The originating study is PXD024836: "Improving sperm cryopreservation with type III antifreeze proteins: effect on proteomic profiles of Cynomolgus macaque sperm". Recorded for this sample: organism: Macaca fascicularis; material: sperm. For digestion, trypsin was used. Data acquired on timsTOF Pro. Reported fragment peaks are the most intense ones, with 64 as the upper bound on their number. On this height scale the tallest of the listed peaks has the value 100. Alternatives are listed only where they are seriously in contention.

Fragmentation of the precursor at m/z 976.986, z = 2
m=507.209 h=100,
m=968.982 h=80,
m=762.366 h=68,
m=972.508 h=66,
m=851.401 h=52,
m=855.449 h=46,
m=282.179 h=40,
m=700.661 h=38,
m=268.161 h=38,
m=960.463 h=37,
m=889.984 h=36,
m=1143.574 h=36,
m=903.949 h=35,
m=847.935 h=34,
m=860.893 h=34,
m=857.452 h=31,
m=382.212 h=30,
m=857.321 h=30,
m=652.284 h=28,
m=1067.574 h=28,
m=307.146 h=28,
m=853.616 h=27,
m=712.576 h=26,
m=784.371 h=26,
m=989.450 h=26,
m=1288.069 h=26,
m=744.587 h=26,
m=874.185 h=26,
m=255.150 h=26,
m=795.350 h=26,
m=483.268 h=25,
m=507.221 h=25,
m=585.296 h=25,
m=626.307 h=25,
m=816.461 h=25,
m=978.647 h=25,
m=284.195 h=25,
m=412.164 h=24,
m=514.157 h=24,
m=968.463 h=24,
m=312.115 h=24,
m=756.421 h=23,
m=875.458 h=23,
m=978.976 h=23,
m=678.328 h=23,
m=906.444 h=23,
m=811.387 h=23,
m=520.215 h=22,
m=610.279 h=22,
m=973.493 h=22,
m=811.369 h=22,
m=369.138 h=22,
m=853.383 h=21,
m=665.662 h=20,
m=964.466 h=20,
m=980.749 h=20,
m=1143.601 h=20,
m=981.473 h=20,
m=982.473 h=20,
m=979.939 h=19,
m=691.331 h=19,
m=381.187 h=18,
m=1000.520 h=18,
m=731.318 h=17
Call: WGPVANWGLPIAAINDMK
Chance of being right: 70%
Fragment matches:
m/z 762.366: y7
m/z 972.508: y9
m/z 855.449: y16²⁺
m/z 857.452: y8-H2O
m/z 1067.574: y10-H2O
m/z 507.221: y4
m/z 875.458: y8
m/z 811.387: b7
m/z 964.466: b9-NH3
m/z 981.473: b9
m/z 982.473: b9 iso1
m/z 691.331: y6